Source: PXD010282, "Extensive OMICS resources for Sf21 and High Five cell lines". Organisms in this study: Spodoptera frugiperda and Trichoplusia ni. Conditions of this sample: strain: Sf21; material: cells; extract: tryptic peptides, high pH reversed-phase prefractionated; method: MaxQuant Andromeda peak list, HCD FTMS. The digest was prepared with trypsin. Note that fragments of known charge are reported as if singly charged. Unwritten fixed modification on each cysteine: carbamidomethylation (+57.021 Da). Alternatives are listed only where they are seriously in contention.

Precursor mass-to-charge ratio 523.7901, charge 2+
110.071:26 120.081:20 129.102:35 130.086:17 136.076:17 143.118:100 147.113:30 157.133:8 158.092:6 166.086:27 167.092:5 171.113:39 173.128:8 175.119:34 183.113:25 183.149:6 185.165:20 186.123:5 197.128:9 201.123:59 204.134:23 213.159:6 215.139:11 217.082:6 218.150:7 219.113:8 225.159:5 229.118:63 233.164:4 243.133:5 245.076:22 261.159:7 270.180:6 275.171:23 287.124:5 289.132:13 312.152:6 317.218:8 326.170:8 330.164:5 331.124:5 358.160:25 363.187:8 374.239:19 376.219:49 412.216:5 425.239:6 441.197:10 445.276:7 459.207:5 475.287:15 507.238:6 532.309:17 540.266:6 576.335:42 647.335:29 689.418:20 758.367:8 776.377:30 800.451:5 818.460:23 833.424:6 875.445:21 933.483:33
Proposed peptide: IDEITVTGAK
How sure: very high
Modifications: none
Calculated monoisotopic mass: 1045.5655 Da
Mass error: +0.1 ppm
Share of listed intensity explained: 40%
From protein: Spectrin alpha chain isoform X1 (LOC118262349, A0A9R0DVP7)
Location: 632-641
Order taken from the database: none
Identified fragments:
147.113 y1+
218.150 y2+
275.171 y3+
376.219 y4+
475.287 y5+
576.335 y6+
689.418 y7+
818.460 y8+
933.483 y9+
229.118 b2+
358.160 b3+
129.102 y1-H2O+
130.086 y1-NH3+
800.451 y8-H2O+
201.123 a2+
330.164 a3+
459.207 int DEIT